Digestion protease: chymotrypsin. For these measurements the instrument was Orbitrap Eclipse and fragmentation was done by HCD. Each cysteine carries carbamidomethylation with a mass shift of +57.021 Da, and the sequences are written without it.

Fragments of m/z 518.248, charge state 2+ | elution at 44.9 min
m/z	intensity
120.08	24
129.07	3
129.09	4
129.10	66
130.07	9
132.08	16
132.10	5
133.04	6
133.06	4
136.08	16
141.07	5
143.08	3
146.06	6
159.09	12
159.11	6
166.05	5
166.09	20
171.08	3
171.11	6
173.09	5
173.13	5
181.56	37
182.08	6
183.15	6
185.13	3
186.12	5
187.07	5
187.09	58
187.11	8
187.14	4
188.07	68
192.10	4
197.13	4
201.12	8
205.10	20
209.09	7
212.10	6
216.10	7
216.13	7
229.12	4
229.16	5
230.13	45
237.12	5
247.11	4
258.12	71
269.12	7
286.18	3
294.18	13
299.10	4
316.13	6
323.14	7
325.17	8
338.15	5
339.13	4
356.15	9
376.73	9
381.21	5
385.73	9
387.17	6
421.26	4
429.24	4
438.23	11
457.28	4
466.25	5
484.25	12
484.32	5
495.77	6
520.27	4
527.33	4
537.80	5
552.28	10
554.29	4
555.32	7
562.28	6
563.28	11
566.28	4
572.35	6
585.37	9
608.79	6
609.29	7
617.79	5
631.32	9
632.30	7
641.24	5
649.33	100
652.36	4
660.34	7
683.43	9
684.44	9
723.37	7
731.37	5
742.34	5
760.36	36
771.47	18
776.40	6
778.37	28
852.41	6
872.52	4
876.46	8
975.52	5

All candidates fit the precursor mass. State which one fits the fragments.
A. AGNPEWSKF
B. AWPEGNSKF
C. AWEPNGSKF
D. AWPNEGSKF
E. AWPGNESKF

Option: C; peptide: AWEPNGSKF. Tally of matched b and y ions: 4 for A, 6 for B, 10 for C, 6 for D and 5 for E.

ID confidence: 0.99
Annotated peaks:
- imm. F, 120.08
- imm. W, 159.09
- y1, 166.09
- a2, 230.13
- b2, 258.12
- internal PNG, 269.12
- y2, 294.18
- y6^2+, 325.17
- internal PNGS, 356.15
- y3, 381.21
- b3, 387.17
- y4, 438.23
- internal PNGSK, 484.25
- y5, 552.28
- y6-H2O, 631.32
- y6-NH3, 632.30
- y6, 649.33
- y7-H2O, 760.36
- y7, 778.37